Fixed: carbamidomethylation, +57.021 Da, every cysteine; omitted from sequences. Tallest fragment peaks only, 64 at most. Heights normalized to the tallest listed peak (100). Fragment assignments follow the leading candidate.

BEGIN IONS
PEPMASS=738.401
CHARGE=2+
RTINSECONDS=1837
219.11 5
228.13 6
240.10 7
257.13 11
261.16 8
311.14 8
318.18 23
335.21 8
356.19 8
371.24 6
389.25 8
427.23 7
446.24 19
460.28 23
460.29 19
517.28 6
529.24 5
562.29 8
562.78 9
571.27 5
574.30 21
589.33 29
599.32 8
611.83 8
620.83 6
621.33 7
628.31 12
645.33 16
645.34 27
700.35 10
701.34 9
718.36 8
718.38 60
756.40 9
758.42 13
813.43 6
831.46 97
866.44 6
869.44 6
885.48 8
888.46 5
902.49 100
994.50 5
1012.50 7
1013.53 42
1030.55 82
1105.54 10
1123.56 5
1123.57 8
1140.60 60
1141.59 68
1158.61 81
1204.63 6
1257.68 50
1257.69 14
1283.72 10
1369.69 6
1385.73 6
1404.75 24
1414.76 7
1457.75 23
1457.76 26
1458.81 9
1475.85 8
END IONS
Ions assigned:
219.11  b2
228.13  VQ internal
257.13  QQ internal
261.16  y2
318.18  b3
356.19  VQQ internal
371.24  y3-18
389.25  y3
427.23  VQQA internal
446.24  b4
460.29  y4
574.30  b5
589.33  y5
599.32  b11-18^2+
620.83  y11-17^2+
621.33  y11-17^2+ 13C
628.31  b6-17
645.34  b6
700.35  y6-18
701.34  y6-17
718.38  y6
758.42  b7
813.43  y7-18
831.46  y7
869.44  b8-18
885.48  y8-17
902.49  y8
1013.53  y9-17
1030.55  y9
1140.60  y10-18
1141.59  y10-17
1158.61  y10
1257.68  y11
1404.75  y12
Sequence: AFVQQAIEEAKNK
Estimated probability: 0.99
PTMs: none | Elemental formula: C65H106N18O21 | Theoretical neutral mass: 1474.7780 Da | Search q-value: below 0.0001 | Stretches of unproven order: N12-K13

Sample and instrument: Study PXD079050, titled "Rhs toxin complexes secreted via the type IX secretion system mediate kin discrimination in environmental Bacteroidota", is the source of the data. The specimen is from Chryseobacterium nematophagum. Cleavage enzyme: trypsin. The experiment used timsTOF HT as its mass spectrometer.